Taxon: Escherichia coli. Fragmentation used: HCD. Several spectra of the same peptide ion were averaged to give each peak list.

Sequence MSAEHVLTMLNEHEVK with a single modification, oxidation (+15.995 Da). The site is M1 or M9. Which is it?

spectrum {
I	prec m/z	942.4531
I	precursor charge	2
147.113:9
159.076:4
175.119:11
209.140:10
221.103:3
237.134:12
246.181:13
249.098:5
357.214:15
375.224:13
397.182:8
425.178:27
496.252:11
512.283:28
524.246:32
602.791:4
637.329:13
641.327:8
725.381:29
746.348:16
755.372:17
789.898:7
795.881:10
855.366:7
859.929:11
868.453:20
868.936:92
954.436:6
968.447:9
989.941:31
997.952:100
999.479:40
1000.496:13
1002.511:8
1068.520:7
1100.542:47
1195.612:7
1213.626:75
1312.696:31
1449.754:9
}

Site = M1; peptide = M(ox)SAEHVLTMLNEHEVK. The ions y15 2+ at 868.936, y9 at 1100.542 and y10 at 1213.626 fit M1 and not M9.

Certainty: high, 99%
Fragment assignments: y1 = 147.113, int(SA) = 159.076, int(HV-CO) = 209.140, int(HV) = 237.134, y2 = 246.181, y3-H2O = 357.214, y3 = 375.224, int(SAEH) = 425.178, y4 = 512.283, y5 = 641.327, y12 2+ = 725.381, y6 = 755.372, y13 2+ = 789.898, y15-H2O 2+ = 859.929, y7 = 868.453, y15 2+ = 868.936, y9 = 1100.542, y10-H2O = 1195.612, y10 = 1213.626, y11 = 1312.696, y12 = 1449.754